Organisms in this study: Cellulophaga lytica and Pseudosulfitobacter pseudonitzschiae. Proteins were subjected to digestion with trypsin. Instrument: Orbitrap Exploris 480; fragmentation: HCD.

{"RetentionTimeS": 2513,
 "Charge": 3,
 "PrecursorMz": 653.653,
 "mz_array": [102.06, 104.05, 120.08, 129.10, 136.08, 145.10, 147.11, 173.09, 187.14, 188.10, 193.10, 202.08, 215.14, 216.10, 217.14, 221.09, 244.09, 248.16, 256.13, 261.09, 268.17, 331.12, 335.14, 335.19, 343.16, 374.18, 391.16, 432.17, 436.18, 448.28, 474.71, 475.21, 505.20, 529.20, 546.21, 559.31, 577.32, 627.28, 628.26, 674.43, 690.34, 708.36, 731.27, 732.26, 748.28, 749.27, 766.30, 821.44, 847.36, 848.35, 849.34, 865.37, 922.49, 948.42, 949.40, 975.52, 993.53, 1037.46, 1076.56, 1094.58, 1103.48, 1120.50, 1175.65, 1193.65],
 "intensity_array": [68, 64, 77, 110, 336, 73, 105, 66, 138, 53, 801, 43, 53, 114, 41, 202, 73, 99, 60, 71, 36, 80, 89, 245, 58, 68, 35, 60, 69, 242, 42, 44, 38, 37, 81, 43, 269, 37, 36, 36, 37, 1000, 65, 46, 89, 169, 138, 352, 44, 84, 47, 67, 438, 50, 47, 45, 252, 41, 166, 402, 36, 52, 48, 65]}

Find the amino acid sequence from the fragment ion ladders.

The precursor's neutral mass is 1957.937 Da, given m/z 653.653 and charge 3+.

y ladder as read from the C-terminus, with water plus a proton (19.018) as the base:
y1 147.11: +128.09 = K
y2 248.16: +101.05 = T
y3 335.19: +87.03 = S
y4 448.28: +113.09 = L/I
y5 577.32: +129.04 = E
y6 708.36: +131.04 = M
y7 821.44: +113.08 = L/I
y8 922.49: +101.05 = T
y9 993.53: +71.04 = A
y10 1094.58: +101.05 = T
y11 1193.65: +99.07 = V
What remains between the final y ion and the whole peptide (MH+)? 765.29 = a gap, not read here

Here is the b series, read from the N-terminus and starting from a proton (1.007):
b2 221.09: +220.08 = possibly G + Y (order not shown)
b3 335.14: +114.05 = N
b4 436.18: +101.04 = T
b? 766.30: +330.12 = a gap, not read here
b? 865.37: +99.07 = V
b? 1037.46: +172.09 = possibly A + T (order not shown)

What the steps support is [220.08 Da]NT[330.12 Da]VTATLMELSTK; they leave the rest open. L is written for L/I.

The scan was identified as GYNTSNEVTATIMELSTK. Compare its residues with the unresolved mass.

The gap of 220.08 is GY, calculated 220.085.
The gap of 330.12 is SNE, calculated 330.118.
Its calculated mass is 1957.930 Da, and the precursor gives 1957.937.

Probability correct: 99%
Marked peaks: 147.11: y1; 248.16: y2; 335.19: y3; 448.28: y4; 577.32: y5; 708.36: y6; 821.44: y7; 922.49: y8; 993.53: y9; 1094.58: y10; 1193.65: y11; 221.09: b2; 335.14: b3; 436.18: b4; 766.30: b7; 865.37: b8; 1037.46: b10; 129.10: y1-H2O; 559.31: y5-H2O; 690.34: y6-H2O; 975.52: y9-H2O; 1076.56: y10-H2O; 505.20: b5-H2O; 749.27: b7-NH3; 847.36: b8-H2O; 848.35: b8-NH3; 948.42: b9-H2O; 949.40: b9-NH3; 1120.50: b11-H2O; 193.10: a2; 145.10: internal TA-CO; 173.09: internal TA; 187.14: internal TI-CO; 188.10: internal NT-CO; 202.08: internal SN; 215.14: internal TI; 216.10: internal NT; 244.09: internal NE; 261.09: internal ME; 331.12: internal SNE; 343.16: internal NEV; 374.18: internal IME; 432.17: internal TSNE; 102.06: immonium E; 104.05: immonium M; 136.08: immonium Y